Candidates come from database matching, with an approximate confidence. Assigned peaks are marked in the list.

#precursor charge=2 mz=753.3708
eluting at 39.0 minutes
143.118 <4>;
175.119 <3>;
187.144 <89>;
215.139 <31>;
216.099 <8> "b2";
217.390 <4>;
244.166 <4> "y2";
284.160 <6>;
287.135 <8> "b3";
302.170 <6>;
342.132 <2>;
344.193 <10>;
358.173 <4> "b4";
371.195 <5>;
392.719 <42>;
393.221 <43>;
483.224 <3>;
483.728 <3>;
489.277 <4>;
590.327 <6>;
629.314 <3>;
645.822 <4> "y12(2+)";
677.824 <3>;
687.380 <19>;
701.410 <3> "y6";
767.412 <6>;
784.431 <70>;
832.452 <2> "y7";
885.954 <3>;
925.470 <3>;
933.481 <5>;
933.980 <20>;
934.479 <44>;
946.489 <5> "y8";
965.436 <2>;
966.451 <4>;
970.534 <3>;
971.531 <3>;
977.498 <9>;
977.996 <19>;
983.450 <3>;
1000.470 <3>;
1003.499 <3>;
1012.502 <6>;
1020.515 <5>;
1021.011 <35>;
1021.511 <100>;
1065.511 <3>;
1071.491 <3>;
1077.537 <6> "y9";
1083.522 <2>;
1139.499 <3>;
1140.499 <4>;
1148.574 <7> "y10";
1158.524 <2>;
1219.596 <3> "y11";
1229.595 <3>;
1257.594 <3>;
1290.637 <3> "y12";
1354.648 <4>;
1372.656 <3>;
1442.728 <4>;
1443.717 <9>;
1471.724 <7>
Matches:
#1 TNAAAMNMGRPFPK, good
Modifications: none
Elemental formula: C64H104N20O18S2
Protein: La-related protein 4 (Larp4, Q8BWW4)
Position in protein: 354-367
Measured neutral mass: 1504.727 Da
Looks chimeric with: TLSSPSNRPSGEASVPPTSAVGR, 3+, precursor 752.05. Ions: y1 (175.119), b2 (215.139), b3 (302.170), y5 (489.277), y6 (590.327), y7 (687.380), y8 (784.431), y10 (970.534)

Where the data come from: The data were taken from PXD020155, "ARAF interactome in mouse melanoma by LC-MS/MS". Source species: Mus musculus. The sample: strain: NRAS-mutated mouse melanoma cells; material: cultured melanoma cells; medium: HAM F-12 with 10% fetal bovine serum; extract: anti-ARAF immunoprecipitation, on-bead tryptic digest. Enzyme: trypsin. Instrument: Q Exactive HF-X, HCD.